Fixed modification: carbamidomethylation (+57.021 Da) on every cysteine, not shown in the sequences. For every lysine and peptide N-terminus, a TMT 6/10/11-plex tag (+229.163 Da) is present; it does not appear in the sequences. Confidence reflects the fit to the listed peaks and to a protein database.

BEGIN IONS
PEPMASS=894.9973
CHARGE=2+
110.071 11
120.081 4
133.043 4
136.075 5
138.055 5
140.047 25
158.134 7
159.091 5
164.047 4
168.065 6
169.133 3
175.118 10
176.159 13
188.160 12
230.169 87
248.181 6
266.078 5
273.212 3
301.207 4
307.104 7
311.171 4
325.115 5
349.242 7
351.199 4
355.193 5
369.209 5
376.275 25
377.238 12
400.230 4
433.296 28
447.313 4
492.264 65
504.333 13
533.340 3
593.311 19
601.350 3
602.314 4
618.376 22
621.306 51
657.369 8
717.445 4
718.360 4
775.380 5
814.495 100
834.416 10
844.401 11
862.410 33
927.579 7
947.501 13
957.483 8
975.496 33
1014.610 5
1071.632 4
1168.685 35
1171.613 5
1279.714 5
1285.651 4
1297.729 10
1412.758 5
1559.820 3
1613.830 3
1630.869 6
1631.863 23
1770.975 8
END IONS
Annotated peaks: 120.081 (F immonium), 230.169 (tag ion), 311.171 (PVN internal), 349.242 (a1), 376.275 (y1), 377.238 (b1), 433.296 (y2), 492.264 (b2), 504.333 (y3), 593.311 (a3), 601.350 (y4-NH3), 618.376 (y4), 621.306 (b3), 717.445 (y5), 718.360 (b4), 775.380 (b5), 814.495 (y6), 834.416 (a6), 844.401 (b6-H2O), 862.410 (b6), 927.579 (y7), 947.501 (a7), 957.483 (b7-H2O), 975.496 (b7), 1014.610 (y8), 1071.632 (y9), 1168.685 (y10), 1171.613 (b9), 1279.714 (y11-H2O), 1285.651 (b10), 1297.729 (y11), 1412.758 (y12)
Best candidate: FDEPGSIPVNAGK
Assignment confidence: 99%
Chemical formula: C75[13C]8H131N17[15N]2O24 | Precursor error: -1.3 ppm | Intensity explained: 74% | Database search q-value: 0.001 | Residues whose order the peaks leave open: none

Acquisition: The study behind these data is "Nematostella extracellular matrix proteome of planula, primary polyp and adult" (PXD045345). The sample under study is from Nematostella vectensis. Recorded for this sample: material: decellularized mesoglea (extracellular matrix). The enzyme used for digestion was trypsin. The data come from Q Exactive.